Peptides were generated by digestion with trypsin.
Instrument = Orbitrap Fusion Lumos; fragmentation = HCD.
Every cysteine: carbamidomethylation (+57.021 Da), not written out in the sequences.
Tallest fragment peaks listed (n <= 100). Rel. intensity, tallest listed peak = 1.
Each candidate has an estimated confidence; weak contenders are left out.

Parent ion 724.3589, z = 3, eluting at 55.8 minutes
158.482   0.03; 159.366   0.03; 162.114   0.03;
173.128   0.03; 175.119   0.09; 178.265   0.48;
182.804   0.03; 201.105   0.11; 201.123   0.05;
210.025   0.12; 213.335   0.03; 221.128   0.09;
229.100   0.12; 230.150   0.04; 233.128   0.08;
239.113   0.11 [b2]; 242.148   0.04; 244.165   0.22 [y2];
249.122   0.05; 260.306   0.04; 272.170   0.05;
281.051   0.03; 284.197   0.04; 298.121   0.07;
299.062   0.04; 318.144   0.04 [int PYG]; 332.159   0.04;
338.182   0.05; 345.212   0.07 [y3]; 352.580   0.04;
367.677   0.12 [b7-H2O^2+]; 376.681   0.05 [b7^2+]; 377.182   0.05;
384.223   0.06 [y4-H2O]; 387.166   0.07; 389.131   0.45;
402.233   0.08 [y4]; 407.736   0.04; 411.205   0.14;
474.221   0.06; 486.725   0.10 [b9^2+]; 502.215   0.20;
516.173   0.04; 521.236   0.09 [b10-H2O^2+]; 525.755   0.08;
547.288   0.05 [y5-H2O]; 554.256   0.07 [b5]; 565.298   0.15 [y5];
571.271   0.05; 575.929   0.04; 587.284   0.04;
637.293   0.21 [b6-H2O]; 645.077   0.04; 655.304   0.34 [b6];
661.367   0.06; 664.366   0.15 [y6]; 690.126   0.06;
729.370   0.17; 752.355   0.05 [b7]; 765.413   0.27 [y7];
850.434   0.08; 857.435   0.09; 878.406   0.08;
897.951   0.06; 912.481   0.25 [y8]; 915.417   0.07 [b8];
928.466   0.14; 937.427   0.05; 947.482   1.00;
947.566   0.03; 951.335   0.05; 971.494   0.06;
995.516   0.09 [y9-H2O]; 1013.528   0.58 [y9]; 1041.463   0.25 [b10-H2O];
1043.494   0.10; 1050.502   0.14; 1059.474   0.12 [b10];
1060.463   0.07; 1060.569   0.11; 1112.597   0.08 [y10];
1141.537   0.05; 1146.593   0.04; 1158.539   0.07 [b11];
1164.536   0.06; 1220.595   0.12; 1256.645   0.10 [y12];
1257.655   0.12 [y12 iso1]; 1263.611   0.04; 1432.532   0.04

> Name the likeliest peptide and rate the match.
THSVETPYGSVTFTVYGTPK
Confidence: 99%
Alternatives: nothing close

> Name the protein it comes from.
Protein NDRG2 (NDRG2, A0A096NNN1, Papio anubis), residues 40 to 59.

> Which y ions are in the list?
y2, y3, y4, y5, y6, y7, y8, y9, y10 and y12.

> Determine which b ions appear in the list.
b2, b5, b6, b7, b8, b9, b10 and b11.